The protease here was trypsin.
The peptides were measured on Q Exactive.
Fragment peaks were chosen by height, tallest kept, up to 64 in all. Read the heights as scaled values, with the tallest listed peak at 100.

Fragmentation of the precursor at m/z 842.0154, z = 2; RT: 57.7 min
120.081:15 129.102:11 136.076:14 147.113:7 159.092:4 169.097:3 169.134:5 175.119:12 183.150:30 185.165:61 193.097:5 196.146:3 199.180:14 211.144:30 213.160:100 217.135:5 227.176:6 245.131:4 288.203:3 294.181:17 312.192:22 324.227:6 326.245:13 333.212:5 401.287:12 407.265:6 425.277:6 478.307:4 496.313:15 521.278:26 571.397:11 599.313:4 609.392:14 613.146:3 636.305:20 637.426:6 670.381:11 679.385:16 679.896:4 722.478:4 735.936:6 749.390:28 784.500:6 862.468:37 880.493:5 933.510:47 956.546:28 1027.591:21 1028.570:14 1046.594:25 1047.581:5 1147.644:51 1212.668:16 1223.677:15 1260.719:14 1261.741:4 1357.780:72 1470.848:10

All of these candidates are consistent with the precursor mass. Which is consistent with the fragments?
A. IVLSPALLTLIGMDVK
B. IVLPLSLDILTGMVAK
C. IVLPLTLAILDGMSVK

The answer is C. Matched b and y ions per candidate: 7 for A, 9 for B and 16 for C.

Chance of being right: 99%
Peak assignments: y_1-H2O 129.102; y_1 147.113; LP-CO internal 183.150; a_2 185.165; IL-CO internal 199.180; LP internal 211.144; b_2 213.160; IL internal 227.176; PLT-H2O internal 294.181; PLT internal 312.192; LPL internal 324.227; b_3 326.245; y_3 333.212; LPLT internal 425.277; PLTLA internal 496.313; y_5 521.278; y_6 636.305; b_6 637.426; y_13-H2O++ 670.381; y_14++ 735.936; y_7 749.390; y_8 862.468; y_9 933.510; y_10 1046.594; y_11 1147.644; y_12 1260.719; y_13 1357.780; y_14 1470.848